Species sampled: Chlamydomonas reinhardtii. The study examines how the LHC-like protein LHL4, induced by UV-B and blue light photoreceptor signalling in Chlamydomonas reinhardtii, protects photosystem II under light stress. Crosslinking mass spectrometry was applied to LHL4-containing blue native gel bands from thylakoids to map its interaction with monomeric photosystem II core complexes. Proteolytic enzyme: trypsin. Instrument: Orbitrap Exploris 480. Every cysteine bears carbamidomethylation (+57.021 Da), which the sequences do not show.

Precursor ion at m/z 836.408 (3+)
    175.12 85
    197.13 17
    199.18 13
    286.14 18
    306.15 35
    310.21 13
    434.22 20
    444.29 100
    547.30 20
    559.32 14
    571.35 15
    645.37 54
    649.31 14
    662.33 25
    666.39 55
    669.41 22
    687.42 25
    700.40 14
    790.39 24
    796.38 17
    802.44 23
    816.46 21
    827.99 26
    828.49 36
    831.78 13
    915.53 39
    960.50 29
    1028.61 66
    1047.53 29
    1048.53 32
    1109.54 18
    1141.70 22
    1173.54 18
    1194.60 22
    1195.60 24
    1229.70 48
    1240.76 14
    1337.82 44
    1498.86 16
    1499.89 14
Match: SAFVYETTTEALFSGLQDIMQR, probability 90%
Elemental formula: C111H171N27O37S
Share of listed intensity explained: 30%
Bond coverage: 9 of 21
From protein: Methyltransferase type 11 domain-containing protein (CHLRE_06g286300v5, A0A2K3DQ47)
Location: 321-342
Residues the ladder does not order: S1-F3, V4-L12, G15-L16, M20-Q21
Assignments: y1 (175.12), y3 (434.22), y4 (547.30), y5 (662.33), y6 (790.39), y8 (960.50), y9 (1047.53), y10 (1194.60), b3 (306.15), y9 isotope (1048.53), y10 isotope (1195.60)